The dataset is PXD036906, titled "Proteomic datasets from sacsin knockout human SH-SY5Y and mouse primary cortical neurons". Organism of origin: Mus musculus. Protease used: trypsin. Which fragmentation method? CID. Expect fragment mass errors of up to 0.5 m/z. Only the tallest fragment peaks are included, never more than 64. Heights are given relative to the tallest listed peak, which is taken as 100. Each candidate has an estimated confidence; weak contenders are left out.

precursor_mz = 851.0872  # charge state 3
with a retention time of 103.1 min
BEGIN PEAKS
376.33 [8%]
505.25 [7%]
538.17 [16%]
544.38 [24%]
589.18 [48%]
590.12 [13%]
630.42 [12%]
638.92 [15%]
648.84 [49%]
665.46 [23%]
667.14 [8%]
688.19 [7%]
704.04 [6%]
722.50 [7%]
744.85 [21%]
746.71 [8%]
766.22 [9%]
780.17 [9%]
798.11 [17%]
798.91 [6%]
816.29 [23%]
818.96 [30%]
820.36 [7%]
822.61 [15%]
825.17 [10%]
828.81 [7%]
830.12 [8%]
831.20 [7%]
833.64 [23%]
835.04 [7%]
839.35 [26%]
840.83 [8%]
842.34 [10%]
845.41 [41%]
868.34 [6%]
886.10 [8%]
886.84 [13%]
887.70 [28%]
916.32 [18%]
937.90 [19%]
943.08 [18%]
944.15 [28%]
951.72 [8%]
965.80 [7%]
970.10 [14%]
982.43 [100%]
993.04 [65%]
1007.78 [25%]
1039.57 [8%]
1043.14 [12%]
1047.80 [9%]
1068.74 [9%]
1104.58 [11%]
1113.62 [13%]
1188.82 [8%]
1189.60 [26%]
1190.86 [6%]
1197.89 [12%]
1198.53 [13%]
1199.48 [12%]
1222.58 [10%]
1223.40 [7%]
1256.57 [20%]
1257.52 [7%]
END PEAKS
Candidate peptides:
* (tmt)-DEDVQRDLENSLQIEAYER [0.99]
Modifications: a TMT 6/10/11-plex tag on the N-terminus | Share of listed intensity explained: 41% | Bond coverage: 13 of 18 | Stretches of unproven order: D1-E2, R6-D7, L8-E9, Y17-R19
Matched peaks: y4 at 538.17 | b7^2 at 544.38 | b3 at 589.18 | b3 13C at 590.12 | b9^2 at 665.46 | y5 at 667.14 | b4 at 688.19 | b10^2 at 722.50 | b11^2 at 766.22 | y6 at 780.17 | b5 at 816.29 | b12^2 at 822.61 | prec-H2O^3 at 845.41 | y14^2 at 868.34 | b13^2 at 886.84 | b14^2 at 943.08 | y16^2 at 982.43 | b15^2 at 1007.78 | y17^2 at 1039.57 | b16^2 at 1043.14 | y10 at 1222.58 | y10 13C at 1223.40